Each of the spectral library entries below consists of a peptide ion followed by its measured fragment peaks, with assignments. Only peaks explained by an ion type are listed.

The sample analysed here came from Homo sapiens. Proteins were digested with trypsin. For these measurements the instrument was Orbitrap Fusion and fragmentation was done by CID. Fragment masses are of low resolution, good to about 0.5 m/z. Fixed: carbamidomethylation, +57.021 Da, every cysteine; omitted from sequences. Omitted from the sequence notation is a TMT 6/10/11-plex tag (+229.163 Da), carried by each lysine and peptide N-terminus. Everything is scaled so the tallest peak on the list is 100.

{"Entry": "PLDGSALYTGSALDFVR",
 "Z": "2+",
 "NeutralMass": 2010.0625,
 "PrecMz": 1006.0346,
 "mzs": [412.16, 421.20, 440.26, 555.27, 770.34, 883.44, 884.48, 965.46, 997.00, 1128.60, 1147.56, 1241.47, 1291.65, 1312.68, 1362.60, 1438.74, 1456.66, 1590.76, 1591.72, 1836.84],
 "intensities": [3, 11, 9, 61, 7, 12, 3, 5, 14, 13, 4, 13, 4, 8, 4, 3, 100, 22, 5, 7],
 "annotation": ["a(2)", "y(3)", "b(2)", "b(3)", "b(6)", "b(7)", "b(7) iso1", "y(9)", "precursor-18^2+", "y(10)", "b(9)", "y(11)", "b(11)", "y(12)", "b(12)", "y(14)-18", "y(14)", "b(14)", "b(14) iso1", "b(16)"]}
Reliability: almost certain

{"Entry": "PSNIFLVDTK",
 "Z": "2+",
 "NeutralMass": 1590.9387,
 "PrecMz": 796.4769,
 "mzs": [376.24, 414.22, 459.22, 476.28, 477.29, 478.18, 528.26, 592.31, 613.35, 641.38, 691.34, 760.37, 787.71, 804.40, 873.50, 901.43, 902.47, 951.52, 952.38, 1000.57, 1064.59, 1115.59, 1116.50, 1178.65, 1216.62, 1217.59, 1265.66],
 "intensities": [17, 3, 4, 4, 100, 4, 12, 15, 7, 17, 12, 4, 27, 9, 9, 18, 4, 25, 6, 19, 7, 99, 13, 5, 10, 5, 4],
 "annotation": ["y(1)", "b(2)", "y(2)-18", "y(6)^2+", "y(2)", "y(2) iso1", "b(3)", "y(3)", "a(4)", "b(4)", "y(4)", "a(5)", "precursor-18^2+", "y(5)", "a(6)", "b(6)", "b(6) iso1", "y(6)", "y(6) iso1", "b(7)", "y(7)", "b(8)", "b(8) iso1", "y(8)", "b(9)", "b(9) iso1", "y(9)"]}
Reliability: almost certain

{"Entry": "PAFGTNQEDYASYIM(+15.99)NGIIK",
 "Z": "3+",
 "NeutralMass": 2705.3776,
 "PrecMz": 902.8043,
 "mzs": [376.20, 377.16, 489.34, 490.29, 545.28, 602.39, 659.46, 712.50, 773.40, 774.45, 828.65, 837.63, 881.62, 894.02, 920.50, 921.44, 936.56, 967.69, 1016.57, 1024.48, 1033.63, 1053.27, 1109.41, 1166.43, 1189.46, 1352.57, 1353.61, 1423.59, 1424.64, 1510.62, 1511.65, 1673.62, 1674.65, 1786.78, 1787.76],
 "intensities": [62, 11, 81, 18, 12, 13, 20, 25, 22, 7, 40, 10, 18, 15, 31, 9, 12, 28, 10, 11, 17, 68, 33, 100, 14, 12, 12, 22, 17, 11, 9, 17, 15, 13, 15],
 "annotation": ["y(1)", "y(1) iso1", "y(2)", "y(2) iso1", "b(3)", "y(3)", "y(4)", "b(11)^2+", "y(5)", "y(5) iso1", "b(13)-18^2+", "b(13)^2+", "y(13)^2+", "b(14)^2+", "y(6)", "y(6) iso1", "y(14)-18^2+", "b(15)^2+", "y(7)-17", "b(16)^2+", "y(7)", "y(16)^2+ or b(17)^2+", "b(18)^2+", "b(19)^2+", "b(9)", "b(10)", "b(10) iso1", "b(11)", "b(11) iso1", "b(12)", "b(12) iso1", "b(13)", "b(13) iso1", "b(14)", "b(14) iso1"]}
Reliability: almost certain